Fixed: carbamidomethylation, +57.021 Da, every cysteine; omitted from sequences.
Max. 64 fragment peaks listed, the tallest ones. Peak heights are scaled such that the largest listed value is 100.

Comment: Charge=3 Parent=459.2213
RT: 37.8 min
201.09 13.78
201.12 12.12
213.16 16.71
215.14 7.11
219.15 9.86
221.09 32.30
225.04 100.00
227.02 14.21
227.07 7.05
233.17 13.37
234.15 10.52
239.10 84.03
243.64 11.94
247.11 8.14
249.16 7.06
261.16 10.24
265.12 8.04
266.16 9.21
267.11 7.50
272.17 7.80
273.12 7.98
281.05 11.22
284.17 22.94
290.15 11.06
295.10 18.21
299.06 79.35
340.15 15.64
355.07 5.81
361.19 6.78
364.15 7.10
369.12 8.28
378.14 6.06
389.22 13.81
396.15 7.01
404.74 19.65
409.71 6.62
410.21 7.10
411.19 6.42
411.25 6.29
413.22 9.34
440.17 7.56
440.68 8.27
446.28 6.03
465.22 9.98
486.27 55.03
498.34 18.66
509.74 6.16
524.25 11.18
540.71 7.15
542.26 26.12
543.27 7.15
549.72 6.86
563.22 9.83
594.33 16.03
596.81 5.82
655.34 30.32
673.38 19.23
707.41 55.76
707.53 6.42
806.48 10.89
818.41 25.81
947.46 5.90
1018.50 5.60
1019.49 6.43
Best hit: EDLAEYLEEHK
Probability: 99%
Other candidates: none found
PTMs: none | Elemental formula: C60H90N14O23 | Backbone bonds with an ion: 7 of 10 | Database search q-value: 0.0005
Peaks accounted for:
201.09 13.78 = ?
201.12 12.12 = ?
213.16 16.71 = ?
215.14 7.11 = ?
219.15 9.86 = ?
221.09 32.30 = ?
225.04 100.00 = ?
227.02 14.21 = ?
227.07 7.05 = b2-H2O
233.17 13.37 = ?
234.15 10.52 = ?
239.10 84.03 = ?
243.64 11.94 = ?
247.11 8.14 = ?
249.16 7.06 = ?
261.16 10.24 = ?
265.12 8.04 = ?
266.16 9.21 = y2-H2O
267.11 7.50 = ?
272.17 7.80 = ?
273.12 7.98 = ?
281.05 11.22 = ?
284.17 22.94 = y2
290.15 11.06 = ?
295.10 18.21 = ?
299.06 79.35 = ?
340.15 15.64 = b3-H2O
355.07 5.81 = ?
361.19 6.78 = ?
364.15 7.10 = ?
369.12 8.28 = ?
378.14 6.06 = ?
389.22 13.81 = ?
396.15 7.01 = ?
404.74 19.65 = ?
409.71 6.62 = y6^2
410.21 7.10 = ?
411.19 6.42 = b4-H2O
411.25 6.29 = ?
413.22 9.34 = y3
440.17 7.56 = ?
440.68 8.27 = ?
446.28 6.03 = ?
465.22 9.98 = y7-H2O^2
486.27 55.03 = ?
498.34 18.66 = ?
509.74 6.16 = y8^2
524.25 11.18 = y4-H2O
540.71 7.15 = ?
542.26 26.12 = y4
543.27 7.15 = ?
549.72 6.86 = ?
563.22 9.83 = ?
594.33 16.03 = ?
596.81 5.82 = ?
655.34 30.32 = y5
673.38 19.23 = ?
707.41 55.76 = ?
707.53 6.42 = ?
806.48 10.89 = ?
818.41 25.81 = y6
947.46 5.90 = y7
1018.50 5.60 = y8
1019.49 6.43 = y8 13C

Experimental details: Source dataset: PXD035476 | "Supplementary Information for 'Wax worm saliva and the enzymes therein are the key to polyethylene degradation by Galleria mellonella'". The biological material was derived from Galleria mellonella. Conditions of this sample: material: saliva; time: larva; medium: beeswax. Cleavage enzyme: trypsin. MS used: Q Exactive HF.